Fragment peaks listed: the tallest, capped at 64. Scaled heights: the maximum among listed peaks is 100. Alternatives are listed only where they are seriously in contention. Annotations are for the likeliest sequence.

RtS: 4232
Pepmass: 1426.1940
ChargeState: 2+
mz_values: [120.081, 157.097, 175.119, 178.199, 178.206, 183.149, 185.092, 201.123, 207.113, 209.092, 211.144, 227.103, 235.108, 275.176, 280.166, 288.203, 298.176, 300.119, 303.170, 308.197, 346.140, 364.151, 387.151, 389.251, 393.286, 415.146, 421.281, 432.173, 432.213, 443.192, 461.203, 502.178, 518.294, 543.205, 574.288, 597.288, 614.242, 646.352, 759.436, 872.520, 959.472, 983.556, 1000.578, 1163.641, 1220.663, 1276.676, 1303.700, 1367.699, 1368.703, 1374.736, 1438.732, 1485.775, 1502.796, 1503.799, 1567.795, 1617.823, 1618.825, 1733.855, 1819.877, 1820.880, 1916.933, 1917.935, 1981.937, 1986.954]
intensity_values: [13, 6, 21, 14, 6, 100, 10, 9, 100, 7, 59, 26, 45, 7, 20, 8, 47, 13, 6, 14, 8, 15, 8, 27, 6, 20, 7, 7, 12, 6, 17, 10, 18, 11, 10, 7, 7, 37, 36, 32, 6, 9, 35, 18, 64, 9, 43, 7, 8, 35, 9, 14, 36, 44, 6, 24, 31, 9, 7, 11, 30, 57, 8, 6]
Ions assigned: a2 (207.113) | y10 (1220.663) | y17-CH4SO iso1 (1917.935) | internal PIS (298.176) | b2 (235.108) | y13-CH4SO iso1 (1503.799) | y11-CH4SO (1303.700) | y5 (646.352) | y13-CH4SO (1502.796) | y6 (759.436) | y12-CH4SO (1374.736) | y8 (1000.578) | y7 (872.520) | y14-CH4SO iso1 (1618.825) | y17-CH4SO (1916.933) | y3 (389.251) | y14-CH4SO (1617.823) | y1 (175.119) | internal PSDD (415.146) | internal PIS-H2O (280.166) | y4 (518.294) | y9 (1163.641) | b4 (461.203) | b3 (364.151) | internal PLP (308.197) | immonium F (120.081) | internal PSD (300.119) | y16-CH4SO iso1 (1820.880) | internal PSDDQ (543.205) | b5 (574.288) | y12 (1438.732) | y8-NH3 (983.556) | internal SPSD (387.151) | y11 iso1 (1368.703) | b3-H2O (346.140) | y2 (288.203) | y16-CH4SO (1819.877) | internal PISPSD (597.288) | y11 (1367.699) | internal PSDDQA (614.242) | internal PLPI (421.281) | b4-H2O (443.192)
Candidates:
1) SFEPLPISPSDDQAM(+15.99)GYQLLQETIR | very strong
Formula: C125H195N31O43S | Monoisotopic mass: 2850.3746 Da | Cleavages seen: 16 of 24 | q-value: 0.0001 | From protein: N-fatty-acyl-amino acid synthase/hydrolase PM20D1 (Pm20d1, Q8C165) | Stretches of unproven order: S1-F2, P6-Q13

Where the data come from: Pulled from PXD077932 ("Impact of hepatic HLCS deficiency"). Sample origin: Mus musculus. Enzymatic digestion was performed using trypsin. Run on Orbitrap Fusion Lumos, fragmented with HCD.